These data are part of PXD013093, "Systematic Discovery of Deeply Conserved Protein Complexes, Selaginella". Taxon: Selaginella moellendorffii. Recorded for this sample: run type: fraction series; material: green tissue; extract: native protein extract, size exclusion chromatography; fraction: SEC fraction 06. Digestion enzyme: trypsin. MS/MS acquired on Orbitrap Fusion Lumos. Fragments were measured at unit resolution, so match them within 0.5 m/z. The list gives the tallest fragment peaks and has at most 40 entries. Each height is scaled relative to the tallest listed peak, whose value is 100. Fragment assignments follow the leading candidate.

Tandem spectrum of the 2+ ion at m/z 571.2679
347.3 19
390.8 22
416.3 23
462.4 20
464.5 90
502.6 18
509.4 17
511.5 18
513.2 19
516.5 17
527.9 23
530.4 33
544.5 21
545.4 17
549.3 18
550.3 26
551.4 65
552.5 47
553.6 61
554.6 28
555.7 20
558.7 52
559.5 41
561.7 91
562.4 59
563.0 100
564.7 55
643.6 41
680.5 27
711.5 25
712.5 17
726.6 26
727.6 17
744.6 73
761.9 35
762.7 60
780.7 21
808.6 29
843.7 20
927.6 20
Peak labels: y3 +TAR (347.3), y5 +GF (551.4), y6 +E (680.5), y7 +Q (808.6), b4 (462.4), parent-18^2 (562.4)
Interpretation: FGEQEGFTAR
Probability correct: 90%
Other contenders: none
Mods: none
Elemental formula: C50H72N14O17
Calculated mass: 1140.5200 Da
Share of listed intensity explained: 15%
Measured neutral mass: 1140.521 Da